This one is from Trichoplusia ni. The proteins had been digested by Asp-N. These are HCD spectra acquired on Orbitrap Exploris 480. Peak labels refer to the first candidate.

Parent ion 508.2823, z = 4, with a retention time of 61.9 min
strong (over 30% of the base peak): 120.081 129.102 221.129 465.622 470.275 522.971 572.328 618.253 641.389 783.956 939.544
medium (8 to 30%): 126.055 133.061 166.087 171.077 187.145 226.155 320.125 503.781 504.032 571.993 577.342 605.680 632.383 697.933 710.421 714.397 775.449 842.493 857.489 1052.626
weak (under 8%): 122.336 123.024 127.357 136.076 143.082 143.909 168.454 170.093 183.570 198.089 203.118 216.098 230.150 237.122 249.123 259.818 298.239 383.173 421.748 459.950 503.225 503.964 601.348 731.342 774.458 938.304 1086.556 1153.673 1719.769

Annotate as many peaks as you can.
166.087 y_1 +F, 714.397 y_5, 842.493 y_6 +K, 421.748 y_6²⁺, 939.544 y_7 +P, 470.275 y_7²⁺, 1052.626 y_8 +L, 1153.673 y_9 +T, 577.342 y_9²⁺, 641.389 y_10²⁺ +K, 697.933 y_11²⁺ +I, 465.622 y_11³⁺, 503.964 y_12³⁺ +D, 783.956 y_13²⁺ +G, 522.971 y_13³⁺, 857.489 y_14²⁺ +F, 571.993 y_14³⁺, 605.680 y_15³⁺ +T, 216.098 b_2 +QS, 632.383 y_10-H2O²⁺, 775.449 y_13-NH3²⁺, 198.089 b_2-H2O, 503.225 b_5-H2O, 618.253 b_6-H2O, 731.342 b_7-H2O, 503.781 prec-H2O⁴⁺, 504.032 prec-NH3⁴⁺, 221.129 internal TF-CO, 226.155 internal PK, 230.150 internal KT, 249.123 internal TF, 320.125 internal FGD, 774.458 internal PKKRTY, 120.081 Imm-F, 136.076 Imm-Y, 572.328 y_14³⁺ isotope

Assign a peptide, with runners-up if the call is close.
QSTFGDIKTLPKKRTYF (0.99)

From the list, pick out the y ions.
y1, y5, y6, y7, y8, y9, y10, y11, y12, y13, y14 and y15.